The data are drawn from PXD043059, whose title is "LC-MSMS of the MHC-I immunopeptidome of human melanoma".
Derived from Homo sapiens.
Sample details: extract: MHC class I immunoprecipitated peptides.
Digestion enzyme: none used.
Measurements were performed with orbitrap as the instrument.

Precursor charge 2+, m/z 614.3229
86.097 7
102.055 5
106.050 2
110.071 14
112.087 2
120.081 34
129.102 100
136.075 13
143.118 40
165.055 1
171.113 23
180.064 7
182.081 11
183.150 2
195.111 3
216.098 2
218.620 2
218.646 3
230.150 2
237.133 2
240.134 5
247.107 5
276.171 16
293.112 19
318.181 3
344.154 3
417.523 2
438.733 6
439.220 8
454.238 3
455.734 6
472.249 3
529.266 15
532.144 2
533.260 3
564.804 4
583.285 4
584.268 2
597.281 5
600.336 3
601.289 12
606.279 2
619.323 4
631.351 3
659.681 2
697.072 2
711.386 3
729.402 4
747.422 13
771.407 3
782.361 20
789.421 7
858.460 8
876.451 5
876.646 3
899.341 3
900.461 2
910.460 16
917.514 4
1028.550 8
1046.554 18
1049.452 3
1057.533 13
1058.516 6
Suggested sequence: AVFKGQGTKEY 99%
PTMs: none
Calculated monoisotopic mass: 1226.6295 Da
Cleavages seen: 7 of 10
From protein: DnaJ homolog subfamily C member 10 (DNAJC10, Q8IXB1)
Location: 421-431
Taxon: Homo sapiens
Labelled peaks: a2 143.118, imm. F 120.081, b2 171.113, y7 782.361, y2-H2O 293.112, b10 1046.554, int. FK 276.171, y8 910.460, y9++ 529.266, imm. Y 136.075, y9 1057.533, y1 182.081, y3 439.220, b10-H2O 1028.550, b8 789.421, y8++ 455.734, y5 597.281, imm. E 102.055, b9 917.514, b3 318.181, b8-H2O 771.407, b6 631.351, int. GQGT 344.154, int. TK 230.150